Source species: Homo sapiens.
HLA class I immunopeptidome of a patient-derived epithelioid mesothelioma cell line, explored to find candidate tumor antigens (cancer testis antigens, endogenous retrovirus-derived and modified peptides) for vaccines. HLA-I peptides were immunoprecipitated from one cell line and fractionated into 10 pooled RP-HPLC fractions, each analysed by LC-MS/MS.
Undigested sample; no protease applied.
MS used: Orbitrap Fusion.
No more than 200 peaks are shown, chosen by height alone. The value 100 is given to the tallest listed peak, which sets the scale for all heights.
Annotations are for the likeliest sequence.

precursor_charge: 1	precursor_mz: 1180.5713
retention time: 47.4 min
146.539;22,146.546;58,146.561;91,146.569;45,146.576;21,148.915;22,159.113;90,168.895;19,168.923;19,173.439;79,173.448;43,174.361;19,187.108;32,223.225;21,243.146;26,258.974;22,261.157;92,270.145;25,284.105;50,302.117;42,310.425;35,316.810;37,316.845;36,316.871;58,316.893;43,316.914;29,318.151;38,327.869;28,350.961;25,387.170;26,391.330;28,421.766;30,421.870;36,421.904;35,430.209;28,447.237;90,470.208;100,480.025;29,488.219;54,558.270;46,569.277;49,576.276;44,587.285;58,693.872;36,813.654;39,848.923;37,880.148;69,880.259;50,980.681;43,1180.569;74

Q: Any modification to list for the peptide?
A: No reportable modification.

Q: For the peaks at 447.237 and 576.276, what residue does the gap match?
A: The interval measures 129.039 and matches glutamate (E), residue mass 129.043.

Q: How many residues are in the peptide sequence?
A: It has 10 residues.

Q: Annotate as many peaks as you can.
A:
261.157: y2
447.237: y3
576.276: y4
187.108: b2
318.151: b3
243.146: y2-H2O
558.270: y4-H2O
488.219: b5-H2O
587.285: b6-H2O
159.113: a2
1180.569: precursor

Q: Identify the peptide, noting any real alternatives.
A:
1. SVMSTVEWNK [0.99]